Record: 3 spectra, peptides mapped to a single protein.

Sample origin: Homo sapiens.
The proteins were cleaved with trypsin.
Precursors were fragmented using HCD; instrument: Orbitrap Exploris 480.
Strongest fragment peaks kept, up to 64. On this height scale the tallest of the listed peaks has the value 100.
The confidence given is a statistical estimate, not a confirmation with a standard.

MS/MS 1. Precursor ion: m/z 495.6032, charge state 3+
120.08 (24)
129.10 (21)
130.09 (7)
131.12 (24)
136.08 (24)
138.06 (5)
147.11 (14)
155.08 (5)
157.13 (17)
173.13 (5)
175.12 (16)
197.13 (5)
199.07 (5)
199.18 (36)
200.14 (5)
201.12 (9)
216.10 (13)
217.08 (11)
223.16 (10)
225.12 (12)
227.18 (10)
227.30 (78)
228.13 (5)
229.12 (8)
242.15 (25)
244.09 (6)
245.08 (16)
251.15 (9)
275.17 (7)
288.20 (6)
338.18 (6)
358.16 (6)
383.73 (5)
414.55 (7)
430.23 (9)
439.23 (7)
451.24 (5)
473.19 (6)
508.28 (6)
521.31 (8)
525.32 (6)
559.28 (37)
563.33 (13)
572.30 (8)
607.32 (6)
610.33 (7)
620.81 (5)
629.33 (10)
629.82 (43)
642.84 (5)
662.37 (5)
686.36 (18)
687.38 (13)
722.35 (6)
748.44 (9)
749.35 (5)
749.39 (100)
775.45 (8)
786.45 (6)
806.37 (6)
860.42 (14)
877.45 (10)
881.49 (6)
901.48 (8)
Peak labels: 175.12 [y1 +R]; 559.28 [y5]; 687.38 [y6 +K]; 786.45 [y7 +V]; 901.48 [y8 +N(+0.98)]; 451.24 [y8 2+]; 572.30 [y10 2+ +EL]; 629.82 [y11 2+ +D]; 686.36 [y12 2+ +I]; 227.18 [b2 +II]; 620.81 [y11-H2O 2+]; 199.18 [a2]; 358.16 [internal IDE]; 473.19 [internal DELN(+0.98)]
Peptide: IIDELN(+0.98)VKPEGTR (0.99)

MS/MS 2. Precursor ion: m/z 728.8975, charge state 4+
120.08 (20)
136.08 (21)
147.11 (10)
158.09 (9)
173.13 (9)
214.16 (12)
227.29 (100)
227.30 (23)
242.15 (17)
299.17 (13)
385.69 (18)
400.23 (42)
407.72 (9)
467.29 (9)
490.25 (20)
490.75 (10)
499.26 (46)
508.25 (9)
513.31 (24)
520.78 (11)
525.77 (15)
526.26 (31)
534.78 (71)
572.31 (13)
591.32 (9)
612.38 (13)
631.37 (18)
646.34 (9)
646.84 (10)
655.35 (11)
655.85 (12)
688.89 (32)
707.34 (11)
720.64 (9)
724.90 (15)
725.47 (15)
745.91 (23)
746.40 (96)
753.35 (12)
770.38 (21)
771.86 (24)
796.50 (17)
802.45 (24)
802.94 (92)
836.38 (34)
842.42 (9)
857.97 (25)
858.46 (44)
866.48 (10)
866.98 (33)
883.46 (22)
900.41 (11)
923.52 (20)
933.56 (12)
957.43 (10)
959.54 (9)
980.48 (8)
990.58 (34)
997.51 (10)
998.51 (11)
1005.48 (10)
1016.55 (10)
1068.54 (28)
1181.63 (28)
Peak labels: 400.23 [y4]; 513.31 [y5 +L]; 612.38 [y6 +V]; 725.47 [y7 +L]; 796.50 [y8 +A]; 933.56 [y9 +H]; 467.29 [y9 2+]; 990.58 [y10 +G]; 631.37 [y13 2+ +TAV]; 688.89 [y14 2+ +N(+0.98)]; 745.91 [y15 2+ +N]; 802.45 [y16 2+ +I]; 866.48 [y17 2+ +Q]; 770.38 [b6]; 385.69 [b6 2+]; 883.46 [b7 +I]; 997.51 [b8 +N]; 499.26 [b8 2+]; 1068.54 [b9 +A]; 534.78 [b9 2+]; 1181.63 [b10 +L]; 591.32 [b10 2+]; 655.35 [b11 2+ +Q]; 158.09 [y1-NH3]; 857.97 [y17-NH3 2+]; 753.35 [b6-NH3]; 980.48 [b8-NH3]; 490.25 [b8-H2O 2+]; 490.75 [b8-NH3 2+]; 525.77 [b9-H2O 2+]; 526.26 [b9-NH3 2+]; 646.34 [b11-H2O 2+]; 646.84 [b11-NH3 2+]; 214.16 [internal QL-CO]; 242.15 [internal QL]; 299.17 [internal INA]; 655.85 [b11 2+ isotope]; 998.51 [b8 isotope]
Peptide: QEDRQLINALQINN(+0.98)TAVGHALVLPAGR (0.90); else QEDRQLINALQIN(+0.98)NTAVGHALVLPAGR (0.05)
Too few site-determining ions to place the modification firmly.

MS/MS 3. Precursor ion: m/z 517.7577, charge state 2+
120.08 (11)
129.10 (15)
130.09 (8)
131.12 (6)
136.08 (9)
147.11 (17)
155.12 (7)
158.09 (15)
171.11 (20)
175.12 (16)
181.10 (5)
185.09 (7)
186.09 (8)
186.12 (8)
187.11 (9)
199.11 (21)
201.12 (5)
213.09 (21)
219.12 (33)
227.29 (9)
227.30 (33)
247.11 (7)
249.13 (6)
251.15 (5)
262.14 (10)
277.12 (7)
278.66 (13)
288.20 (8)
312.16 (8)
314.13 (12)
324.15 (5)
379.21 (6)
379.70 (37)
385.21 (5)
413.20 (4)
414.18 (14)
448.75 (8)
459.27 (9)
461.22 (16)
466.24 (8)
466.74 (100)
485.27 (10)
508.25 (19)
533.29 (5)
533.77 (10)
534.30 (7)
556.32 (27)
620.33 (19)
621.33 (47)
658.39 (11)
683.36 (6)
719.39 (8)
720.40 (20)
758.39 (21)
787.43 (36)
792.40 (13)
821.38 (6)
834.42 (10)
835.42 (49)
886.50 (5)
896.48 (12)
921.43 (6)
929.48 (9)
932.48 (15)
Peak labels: 175.12 [y1 +R]; 379.21 [y3 +FG]; 508.25 [y4 +E]; 621.33 [y5 +L]; 758.39 [y6 +H]; 379.70 [y6 2+]; 921.43 [y7 +M(+31.99)]; 461.22 [y7 2+]; 277.12 [b2 +LM(+31.99)]; 414.18 [b3 +H]; 158.09 [y1-NH3]; 249.13 [a2]; 120.08 [immonium F]
Peptide: LM(+31.99)HLEFGR (0.90)

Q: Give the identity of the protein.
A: Collagen alpha-3(VI) chain (COL6A3, P12111).